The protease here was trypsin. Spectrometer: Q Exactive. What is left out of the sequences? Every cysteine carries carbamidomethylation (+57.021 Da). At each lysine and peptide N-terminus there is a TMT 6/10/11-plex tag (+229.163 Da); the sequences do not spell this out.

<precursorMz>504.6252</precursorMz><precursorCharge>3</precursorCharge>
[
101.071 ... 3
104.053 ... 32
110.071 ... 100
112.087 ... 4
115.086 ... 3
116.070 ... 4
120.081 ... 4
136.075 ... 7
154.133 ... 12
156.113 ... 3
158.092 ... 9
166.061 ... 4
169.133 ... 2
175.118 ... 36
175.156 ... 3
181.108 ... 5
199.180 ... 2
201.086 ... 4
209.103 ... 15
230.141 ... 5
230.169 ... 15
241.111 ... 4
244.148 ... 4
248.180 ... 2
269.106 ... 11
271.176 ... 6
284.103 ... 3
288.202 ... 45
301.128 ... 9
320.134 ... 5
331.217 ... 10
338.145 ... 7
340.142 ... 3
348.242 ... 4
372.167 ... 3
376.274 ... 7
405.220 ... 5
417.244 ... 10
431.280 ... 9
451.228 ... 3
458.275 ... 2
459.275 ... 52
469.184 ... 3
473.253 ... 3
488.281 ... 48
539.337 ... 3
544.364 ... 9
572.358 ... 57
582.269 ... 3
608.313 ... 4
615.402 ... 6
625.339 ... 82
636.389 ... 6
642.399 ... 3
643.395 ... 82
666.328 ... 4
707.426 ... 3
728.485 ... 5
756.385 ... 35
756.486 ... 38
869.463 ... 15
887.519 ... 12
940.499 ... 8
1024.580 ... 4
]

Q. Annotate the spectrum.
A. 175.118 y1 +R | 288.202 y2 +I | 417.244 y3 +E | 488.281 y4 +A | 625.339 y5 +H | 756.385 y6 +M | 869.463 y7 +L | 940.499 y8 +A | 331.217 b1 +T | 459.275 b2 +Q | 572.358 b3 +L | 643.395 b4 +A | 756.486 b5 +L | 887.519 b6 +M | 1024.580 b7 +H | 158.092 y1-NH3 | 271.176 y2-NH3 | 608.313 y5-NH3 | 431.280 a2 | 544.364 a3 | 615.402 a4 | 728.485 a5 | 181.108 internal HA-CO | 201.086 internal AE | 209.103 internal HA | 241.111 internal MH-CO | 269.106 internal MH | 320.134 internal HAE-H2O | 338.145 internal HAE | 340.142 internal MHA | 451.228 internal HAEI | 469.184 internal MHAE | 101.071 immonium Q | 104.053 immonium M | 110.071 immonium H | 112.087 immonium R-NH3 | 230.169 tag ion

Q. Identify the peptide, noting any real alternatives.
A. TQLALMHAEIR, near certain

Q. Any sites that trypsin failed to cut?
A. No missed cleavages.

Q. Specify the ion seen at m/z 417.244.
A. Ion: y3. m/z: 417.244. Corresponds to the last 3 residues (EIR), charge 1+.

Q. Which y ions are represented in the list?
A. y1, y2, y3, y4, y5, y6, y7 and y8.

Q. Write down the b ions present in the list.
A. b1, b2, b3, b4, b5, b6 and b7.